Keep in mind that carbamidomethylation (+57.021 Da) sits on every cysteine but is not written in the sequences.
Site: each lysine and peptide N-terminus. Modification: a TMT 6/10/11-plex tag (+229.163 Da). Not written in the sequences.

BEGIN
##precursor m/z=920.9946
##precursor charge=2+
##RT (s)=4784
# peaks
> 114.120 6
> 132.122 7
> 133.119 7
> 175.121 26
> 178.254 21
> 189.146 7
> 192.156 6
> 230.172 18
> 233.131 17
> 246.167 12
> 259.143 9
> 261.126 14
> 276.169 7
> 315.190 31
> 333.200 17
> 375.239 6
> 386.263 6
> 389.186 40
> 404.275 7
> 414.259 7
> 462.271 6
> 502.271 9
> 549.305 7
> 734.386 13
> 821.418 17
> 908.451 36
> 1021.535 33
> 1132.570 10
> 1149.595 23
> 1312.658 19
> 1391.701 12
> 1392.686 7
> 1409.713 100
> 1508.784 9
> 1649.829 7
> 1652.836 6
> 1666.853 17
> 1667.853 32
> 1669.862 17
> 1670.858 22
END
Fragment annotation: -
Possible sequences: no confident match
Precursor neutral mass: 1839.975 Da

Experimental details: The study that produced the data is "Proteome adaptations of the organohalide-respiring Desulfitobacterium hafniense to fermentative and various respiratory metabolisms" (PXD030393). The sample originates from Desulfitobacterium hafniense DCB-2. Experimental condition: strain: DCB-2; material: cells; extract: OFF-Gel peptide fraction; fraction: 11. The sample was digested using trypsin. Data were collected with HCD fragmentation on Orbitrap Fusion Lumos.